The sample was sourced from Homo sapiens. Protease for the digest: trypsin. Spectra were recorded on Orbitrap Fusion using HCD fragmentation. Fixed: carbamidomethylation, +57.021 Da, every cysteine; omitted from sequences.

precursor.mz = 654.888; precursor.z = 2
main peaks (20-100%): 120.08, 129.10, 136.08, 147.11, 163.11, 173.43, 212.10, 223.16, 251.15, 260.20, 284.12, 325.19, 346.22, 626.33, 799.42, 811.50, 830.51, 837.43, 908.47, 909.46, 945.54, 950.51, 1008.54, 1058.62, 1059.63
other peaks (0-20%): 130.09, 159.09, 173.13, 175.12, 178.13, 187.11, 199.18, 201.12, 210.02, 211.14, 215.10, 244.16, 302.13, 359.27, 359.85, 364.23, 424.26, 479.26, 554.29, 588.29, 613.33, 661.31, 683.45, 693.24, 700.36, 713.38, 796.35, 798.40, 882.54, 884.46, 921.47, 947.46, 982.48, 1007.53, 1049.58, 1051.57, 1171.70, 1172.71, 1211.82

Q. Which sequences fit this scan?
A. HLLDFPNIVIK
Conf.: 99%

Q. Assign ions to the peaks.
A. 120.08 imm. F, 129.10 y1-H2O, 130.09 y1-NH3, 147.11 y1, 212.10 int. PN, 223.16 a2, 251.15 b2, 260.20 y2, 325.19 int. PNI, 346.22 b3-H2O, 359.27 y3, 364.23 b3, 424.26 int. PNIV, 479.26 b4, 626.33 b5, 683.45 y6, 830.51 y7, 837.43 b7, 945.54 y8, 950.51 b8, 1049.58 b9, 1058.62 y9, 1059.63 y9 13C, 1171.70 y10